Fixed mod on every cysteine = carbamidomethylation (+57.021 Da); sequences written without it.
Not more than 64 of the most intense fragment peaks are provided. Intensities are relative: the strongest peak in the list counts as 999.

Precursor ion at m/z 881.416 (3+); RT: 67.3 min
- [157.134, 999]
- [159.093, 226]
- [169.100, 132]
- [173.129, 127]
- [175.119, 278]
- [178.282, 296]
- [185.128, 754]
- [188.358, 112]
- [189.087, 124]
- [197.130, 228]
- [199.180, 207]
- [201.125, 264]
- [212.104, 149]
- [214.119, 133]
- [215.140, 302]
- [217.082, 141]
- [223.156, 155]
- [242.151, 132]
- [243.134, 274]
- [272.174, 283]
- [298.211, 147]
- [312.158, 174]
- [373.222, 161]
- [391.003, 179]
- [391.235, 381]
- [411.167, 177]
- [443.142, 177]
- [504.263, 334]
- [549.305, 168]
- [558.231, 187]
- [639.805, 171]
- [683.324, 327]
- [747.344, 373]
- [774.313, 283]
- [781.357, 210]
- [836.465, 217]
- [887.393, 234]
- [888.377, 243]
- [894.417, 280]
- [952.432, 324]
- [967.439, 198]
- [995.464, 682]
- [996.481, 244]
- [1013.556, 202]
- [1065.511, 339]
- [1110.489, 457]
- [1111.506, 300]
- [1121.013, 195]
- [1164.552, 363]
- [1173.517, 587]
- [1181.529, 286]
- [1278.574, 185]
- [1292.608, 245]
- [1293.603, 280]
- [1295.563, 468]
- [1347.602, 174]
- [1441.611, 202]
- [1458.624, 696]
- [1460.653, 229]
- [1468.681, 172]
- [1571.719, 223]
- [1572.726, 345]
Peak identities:
- 157.134: a2
- 175.119: y1
- 185.128: b2
- 272.174: y2
- 298.211: b3
- 373.222: y3
- 504.263: y4
- 747.344: y6
- 894.417: y7
- 995.464: y8
- 1110.489: y9
- 1181.529: y10
- 1295.563: y11
- 1441.611: y12-NH3
- 1458.624: y12
- 1571.719: y13
- 1572.726: y13 13C
Ranked matches:
* ALISEFGTDHIYNADTFNEMTPR [99%]
Mods: none
Calculated monoisotopic mass: 2641.2119 Da
Share of listed intensity explained: 41%
Cleavages seen: 14 of 22
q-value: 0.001
Order taken from the database: A1-L2, S4-H10, N18-E19

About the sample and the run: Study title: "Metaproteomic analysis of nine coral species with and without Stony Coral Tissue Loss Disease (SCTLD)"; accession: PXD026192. Sample details: organism: Colpophyllia natans; material: coral nubbin (tissue with skeleton). Peptides were generated by digestion with trypsin. Which instrument? Orbitrap Fusion Lumos.